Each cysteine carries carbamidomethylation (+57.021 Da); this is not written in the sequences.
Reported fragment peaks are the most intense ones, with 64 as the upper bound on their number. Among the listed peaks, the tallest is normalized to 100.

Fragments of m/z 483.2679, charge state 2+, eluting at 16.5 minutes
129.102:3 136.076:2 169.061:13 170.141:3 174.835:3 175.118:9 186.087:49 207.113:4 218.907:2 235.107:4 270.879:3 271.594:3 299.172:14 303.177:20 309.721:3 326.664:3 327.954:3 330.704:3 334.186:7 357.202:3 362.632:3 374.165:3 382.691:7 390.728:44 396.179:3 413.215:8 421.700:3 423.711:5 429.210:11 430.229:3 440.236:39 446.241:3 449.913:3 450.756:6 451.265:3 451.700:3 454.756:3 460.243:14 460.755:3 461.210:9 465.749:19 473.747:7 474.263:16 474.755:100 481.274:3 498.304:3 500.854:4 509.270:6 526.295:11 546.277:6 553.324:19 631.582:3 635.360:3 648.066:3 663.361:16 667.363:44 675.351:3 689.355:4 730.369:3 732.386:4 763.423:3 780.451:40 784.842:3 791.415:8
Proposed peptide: GQLNLHQR
Certainty: 99%
Formula: C40H68N16O12; Monoisotopic mass: 964.5203 Da; Mass error: +1.0 ppm; Bonds covered: 7 of 7; Observed mass: 964.521 Da
Interpreted peaks: 169.061 -> b2-NH3, 175.118 -> y1, 186.087 -> b2, 299.172 -> b3, 303.177 -> y2, 334.186 -> y5++, 390.728 -> y6++, 413.215 -> b4, 440.236 -> y3, 446.241 -> y7-NH3++, 454.756 -> y7++, 474.263 -> precursor-H2O++, 474.755 -> precursor-NH3++, 498.304 -> a5, 509.270 -> b5-NH3, 526.295 -> b5, 553.324 -> y4, 635.360 -> a6, 663.361 -> b6, 667.363 -> y5, 763.423 -> y6-NH3, 780.451 -> y6, 791.415 -> b7

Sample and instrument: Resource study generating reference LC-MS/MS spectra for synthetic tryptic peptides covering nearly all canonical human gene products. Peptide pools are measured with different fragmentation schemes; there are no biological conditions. Sample details: run type: standard. For these spectra the fragmentation method was HCD. No biological sample was used; the peptides were synthesised.